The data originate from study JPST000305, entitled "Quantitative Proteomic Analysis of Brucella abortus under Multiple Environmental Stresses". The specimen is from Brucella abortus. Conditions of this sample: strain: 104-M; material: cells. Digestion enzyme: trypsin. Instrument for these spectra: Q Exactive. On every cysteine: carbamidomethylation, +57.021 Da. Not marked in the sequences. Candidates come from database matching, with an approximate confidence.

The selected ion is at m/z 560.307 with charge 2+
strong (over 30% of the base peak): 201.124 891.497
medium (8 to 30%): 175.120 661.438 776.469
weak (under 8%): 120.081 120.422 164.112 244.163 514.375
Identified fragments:
  120.081 imm F
  175.120 y(1)
  201.124 a(2)
  514.375 y(4)
  661.438 y(5)
  776.469 y(6)
  891.497 y(7)
Rank 1: DLDDFIILR (almost certain)
Chemical formula: C51H82N12O16; Share of listed intensity explained: 92%; Cleavages seen: 5 of 8; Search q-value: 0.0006; Source protein: Glutamate--tRNA ligase 2 (gltX2, Q57CZ2); Residues: 169-177; Species: Brucella abortus; Residues the ladder does not order: D1-L2